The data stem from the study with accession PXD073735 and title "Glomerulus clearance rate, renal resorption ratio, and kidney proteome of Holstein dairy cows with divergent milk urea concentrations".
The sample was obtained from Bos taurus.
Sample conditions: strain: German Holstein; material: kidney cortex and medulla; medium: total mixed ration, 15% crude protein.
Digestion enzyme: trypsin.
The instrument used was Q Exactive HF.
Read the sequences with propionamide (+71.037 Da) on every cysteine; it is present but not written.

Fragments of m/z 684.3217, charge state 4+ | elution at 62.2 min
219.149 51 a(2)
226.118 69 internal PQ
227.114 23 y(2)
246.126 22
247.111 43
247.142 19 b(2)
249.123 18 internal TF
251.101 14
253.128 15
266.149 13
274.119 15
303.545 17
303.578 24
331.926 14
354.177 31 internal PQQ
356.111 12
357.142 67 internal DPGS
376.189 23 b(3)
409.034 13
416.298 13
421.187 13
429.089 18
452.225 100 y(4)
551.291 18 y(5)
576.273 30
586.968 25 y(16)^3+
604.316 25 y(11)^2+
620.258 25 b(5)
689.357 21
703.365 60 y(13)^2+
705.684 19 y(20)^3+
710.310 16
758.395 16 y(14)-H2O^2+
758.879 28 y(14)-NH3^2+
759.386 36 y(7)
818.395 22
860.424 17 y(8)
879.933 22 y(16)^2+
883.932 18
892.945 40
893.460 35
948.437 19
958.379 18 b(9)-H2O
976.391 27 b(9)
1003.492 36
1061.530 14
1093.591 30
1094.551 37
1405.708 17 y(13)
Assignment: VFEEDPGSDPQQPTFSLTAHVPQAH
ID confidence: strong
Mods: none | Formula: C121H176N32O41 | Calculated monoisotopic mass: 2733.2671 Da | Precursor mass error: -3.4 ppm | Explained intensity: 57% | Bond coverage: 11 of 24 | Precursor neutral mass: 2733.258 Da | Order not shown by the fragments: V1-F2, E4-D5, P6-D9, P10-Q12, P13-T14, F15-L17, A19-H20, P22-Q23, A24-H25